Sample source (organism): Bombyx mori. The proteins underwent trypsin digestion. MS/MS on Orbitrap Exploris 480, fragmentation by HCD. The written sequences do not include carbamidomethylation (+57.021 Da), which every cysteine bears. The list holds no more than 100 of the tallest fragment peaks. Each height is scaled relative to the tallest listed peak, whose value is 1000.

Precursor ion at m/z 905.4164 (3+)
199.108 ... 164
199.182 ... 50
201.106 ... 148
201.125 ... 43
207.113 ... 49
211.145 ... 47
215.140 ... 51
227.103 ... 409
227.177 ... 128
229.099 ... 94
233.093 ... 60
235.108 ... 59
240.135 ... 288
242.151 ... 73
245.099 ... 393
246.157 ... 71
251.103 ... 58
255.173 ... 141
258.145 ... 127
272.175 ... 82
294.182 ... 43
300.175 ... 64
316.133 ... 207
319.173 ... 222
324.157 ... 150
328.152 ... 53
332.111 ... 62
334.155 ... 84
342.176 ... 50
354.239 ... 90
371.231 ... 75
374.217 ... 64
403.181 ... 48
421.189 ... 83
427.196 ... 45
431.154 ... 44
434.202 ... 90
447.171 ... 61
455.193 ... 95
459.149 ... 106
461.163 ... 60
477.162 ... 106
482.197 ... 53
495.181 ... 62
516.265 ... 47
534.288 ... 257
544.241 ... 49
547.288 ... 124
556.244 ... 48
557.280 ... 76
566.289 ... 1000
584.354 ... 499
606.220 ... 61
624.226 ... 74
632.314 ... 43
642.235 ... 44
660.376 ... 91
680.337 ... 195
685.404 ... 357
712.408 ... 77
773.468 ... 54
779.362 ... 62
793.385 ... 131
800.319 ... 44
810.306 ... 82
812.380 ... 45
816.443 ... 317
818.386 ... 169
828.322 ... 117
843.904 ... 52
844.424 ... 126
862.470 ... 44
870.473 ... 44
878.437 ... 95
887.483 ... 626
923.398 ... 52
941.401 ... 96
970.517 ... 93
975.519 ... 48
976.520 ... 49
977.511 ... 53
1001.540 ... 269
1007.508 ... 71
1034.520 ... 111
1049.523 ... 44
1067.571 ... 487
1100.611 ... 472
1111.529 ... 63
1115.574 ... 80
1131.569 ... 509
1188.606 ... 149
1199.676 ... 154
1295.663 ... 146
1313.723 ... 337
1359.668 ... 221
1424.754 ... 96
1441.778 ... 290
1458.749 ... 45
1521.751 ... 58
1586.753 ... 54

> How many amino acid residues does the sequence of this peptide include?
Number of residues: 23.

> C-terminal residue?
R = arginine.

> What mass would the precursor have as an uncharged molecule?
2713.227 Da, the result of (m/z minus 1.00728) times 3.

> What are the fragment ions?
{"246.157": "y(2) +AR", "374.217": "y(3) +Q", "584.354": "y(5) +PI", "685.404": "y(6) +T", "816.443": "y(7) +M", "887.483": "y(8) +A", "1034.520": "y(9) +M[+15.9949]", "1131.569": "y(10) +P", "566.289": "y(10)(2+)", "1359.668": "y(12) +PM", "680.337": "y(12)(2+)", "793.385": "y(14)(2+) +PE", "843.904": "y(15)(2+) +T", "495.181": "b(4)", "642.235": "b(5) +F", "828.322": "b(6) +W", "941.401": "b(7) +L", "970.517": "y(9)-CH4SO", "1067.571": "y(10)-CH4SO", "534.288": "y(10)-CH4SO(2+)", "557.280": "y(10)-H2O(2+)", "1295.663": "y(12)-CH4SO", "477.162": "b(4)-H2O", "624.226": "b(5)-H2O", "810.306": "b(6)-H2O", "923.398": "b(7)-H2O", "316.133": "int. PM[+15.9949]A", "324.157": "int. PEP", "328.152": "int. TPE", "403.181": "int. SFW-H2O", "421.189": "int. SFW", "447.171": "int. MPM[+15.9949]A"}

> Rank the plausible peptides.
#1 EDYSFWLSTPEPMPM[+15.9949]AMTPIQAR - 0.99

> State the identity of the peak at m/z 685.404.
That's y(6) at m/z 685.404, in other words the last 6 residues (TPIQAR), charge 1+.

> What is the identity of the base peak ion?
m/z 566.289: y(10)(2+), the last 10 residues (PMAMTPIQAR), charge 2+.

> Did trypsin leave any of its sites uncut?
None.

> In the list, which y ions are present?
y2, y3, y5, y6, y7, y8, y9, y10, y12, y14 and y15.